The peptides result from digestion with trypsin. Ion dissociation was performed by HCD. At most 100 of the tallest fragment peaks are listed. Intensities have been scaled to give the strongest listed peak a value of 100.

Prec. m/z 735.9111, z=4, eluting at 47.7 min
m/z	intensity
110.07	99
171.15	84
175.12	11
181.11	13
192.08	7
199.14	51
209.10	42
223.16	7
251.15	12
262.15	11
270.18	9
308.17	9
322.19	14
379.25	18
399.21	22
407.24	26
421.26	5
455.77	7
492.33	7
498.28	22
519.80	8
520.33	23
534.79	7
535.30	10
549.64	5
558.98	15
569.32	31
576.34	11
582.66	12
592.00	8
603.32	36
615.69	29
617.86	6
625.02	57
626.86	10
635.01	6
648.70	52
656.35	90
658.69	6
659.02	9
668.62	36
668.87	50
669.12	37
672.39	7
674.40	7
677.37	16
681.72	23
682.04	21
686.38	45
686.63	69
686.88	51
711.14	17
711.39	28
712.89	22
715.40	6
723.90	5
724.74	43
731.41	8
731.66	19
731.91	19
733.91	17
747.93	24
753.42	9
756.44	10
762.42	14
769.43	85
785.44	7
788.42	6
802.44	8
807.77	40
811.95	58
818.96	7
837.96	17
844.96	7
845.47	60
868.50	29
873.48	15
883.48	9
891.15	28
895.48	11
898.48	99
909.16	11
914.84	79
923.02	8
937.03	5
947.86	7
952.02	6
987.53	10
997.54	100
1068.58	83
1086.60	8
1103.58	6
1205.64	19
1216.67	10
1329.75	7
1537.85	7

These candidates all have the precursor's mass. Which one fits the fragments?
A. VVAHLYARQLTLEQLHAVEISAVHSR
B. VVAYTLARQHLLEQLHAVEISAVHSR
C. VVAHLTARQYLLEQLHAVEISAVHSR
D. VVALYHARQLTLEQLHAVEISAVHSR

Choice A, VVAHLYARQLTLEQLHAVEISAVHSR. Matched b and y fragment ions: 43 for A, 32 for B, 36 for C and 39 for D.

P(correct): 0.99
Fragment annotation:
mz,ion
110.07,H immonium
171.15,a2
175.12,y1
181.11,int(AH-CO)
199.14,b2
209.10,int(AH)
223.16,int(HL-CO)
251.15,int(HL)
262.15,y2
270.18,b3
308.17,int(VAH)
322.19,int(AHL)
379.25,a4
399.21,y3
407.24,b4
421.26,int(VAHL)
455.77,b8²⁺
492.33,a5
498.28,y4
519.80,b9²⁺
520.33,b5
534.79,y10²⁺
569.32,y5
576.34,b10²⁺
603.32,y11²⁺
617.86,b11-H2O²⁺
625.02,b16³⁺
626.86,b11²⁺
635.01,y17³⁺
648.70,b17³⁺
656.35,y6
668.62,y23⁴⁺
668.87,y23⁴⁺ M+1
669.12,y23⁴⁺ M+2
674.40,b12-H2O²⁺
681.72,b18³⁺
686.38,y24⁴⁺
686.63,y24⁴⁺ M+1
686.88,y24⁴⁺ M+2
711.14,y25⁴⁺
711.39,y25⁴⁺ M+1
723.90,y13²⁺
724.74,b19³⁺
731.41,prec-H2O⁴⁺
731.66,prec-NH3⁴⁺
731.91,prec-NH3⁴⁺ M+1
747.93,b13²⁺
753.42,y20³⁺
762.42,b20³⁺
769.43,y7
788.42,y14²⁺
807.77,y21³⁺
811.95,b14²⁺
844.96,y15²⁺
845.47,y22³⁺
868.50,b15²⁺
891.15,y23³⁺
895.48,y16²⁺
898.48,y8
914.84,y24³⁺
937.03,b16²⁺
947.86,y25³⁺
952.02,y17²⁺
997.54,y9
1068.58,y10
1086.60,b19²⁺
1205.64,y11